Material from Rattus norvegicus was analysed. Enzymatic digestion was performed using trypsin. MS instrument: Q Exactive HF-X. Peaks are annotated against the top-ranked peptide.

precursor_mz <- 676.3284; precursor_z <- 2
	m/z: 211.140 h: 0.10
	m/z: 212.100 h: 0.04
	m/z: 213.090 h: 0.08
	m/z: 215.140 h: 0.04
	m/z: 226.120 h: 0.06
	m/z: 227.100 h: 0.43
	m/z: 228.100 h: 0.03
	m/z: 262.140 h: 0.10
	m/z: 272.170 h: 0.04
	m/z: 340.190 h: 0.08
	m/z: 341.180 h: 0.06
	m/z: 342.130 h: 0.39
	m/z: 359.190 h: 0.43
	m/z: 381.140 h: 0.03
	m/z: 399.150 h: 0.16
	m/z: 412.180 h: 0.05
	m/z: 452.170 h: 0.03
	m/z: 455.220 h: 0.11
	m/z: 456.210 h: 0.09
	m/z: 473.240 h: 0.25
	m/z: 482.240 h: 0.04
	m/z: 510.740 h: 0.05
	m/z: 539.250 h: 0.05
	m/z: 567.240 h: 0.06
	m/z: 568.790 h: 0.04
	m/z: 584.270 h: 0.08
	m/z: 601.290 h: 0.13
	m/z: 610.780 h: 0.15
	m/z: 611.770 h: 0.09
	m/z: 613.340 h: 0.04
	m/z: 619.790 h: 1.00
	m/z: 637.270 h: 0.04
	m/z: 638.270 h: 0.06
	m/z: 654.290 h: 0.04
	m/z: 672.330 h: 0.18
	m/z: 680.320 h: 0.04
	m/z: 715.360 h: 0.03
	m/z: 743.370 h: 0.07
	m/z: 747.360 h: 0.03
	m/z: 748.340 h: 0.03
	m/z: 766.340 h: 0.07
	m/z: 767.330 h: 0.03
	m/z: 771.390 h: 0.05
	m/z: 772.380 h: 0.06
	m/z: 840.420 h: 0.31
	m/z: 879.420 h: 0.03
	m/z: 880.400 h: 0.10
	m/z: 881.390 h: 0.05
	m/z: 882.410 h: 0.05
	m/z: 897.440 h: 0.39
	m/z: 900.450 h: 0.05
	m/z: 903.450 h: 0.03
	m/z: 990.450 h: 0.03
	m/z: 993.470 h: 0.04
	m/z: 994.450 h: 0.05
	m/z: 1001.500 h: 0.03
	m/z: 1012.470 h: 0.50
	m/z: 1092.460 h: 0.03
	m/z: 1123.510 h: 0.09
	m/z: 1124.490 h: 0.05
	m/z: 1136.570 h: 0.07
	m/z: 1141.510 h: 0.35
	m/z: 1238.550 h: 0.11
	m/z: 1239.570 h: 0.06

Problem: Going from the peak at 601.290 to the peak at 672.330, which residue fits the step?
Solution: The gap is 71.040, which matches alanine (A), residue mass 71.037.

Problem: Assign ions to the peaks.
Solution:
m/z 211.140: b2
m/z 226.120: internal GPA
m/z 262.140: y2
m/z 340.190: b3
m/z 341.180: y3-H2O
m/z 342.130: internal PED
m/z 359.190: y3
m/z 399.150: internal PEDG
m/z 455.220: b4
m/z 456.210: y4-NH3
m/z 473.240: y4
m/z 567.240: internal PEDGPA
m/z 584.270: y5-NH3
m/z 601.290: y5
m/z 610.780: y12-H2O++
m/z 619.790: y12++
m/z 672.330: y6
m/z 680.320: b7
m/z 743.370: y7
m/z 840.420: y8
m/z 879.420: b9
m/z 880.400: y9-NH3
m/z 897.440: y9
m/z 993.470: b10
m/z 994.450: y10-H2O
m/z 1012.470: y10
m/z 1123.510: y11-H2O
m/z 1124.490: y11-NH3
m/z 1141.510: y11
m/z 1238.550: y12

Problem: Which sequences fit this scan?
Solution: IPEDGPAAQNPDK
Posterior probability: 0.99
Other possibilities: nothing close

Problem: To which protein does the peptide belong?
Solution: 2-oxoglutarate dehydrogenase complex component E1 (Ogdh, Q5XI78), residues 885 to 897 (other genes whose proteins hold it: 1).

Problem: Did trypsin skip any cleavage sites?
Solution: It has none.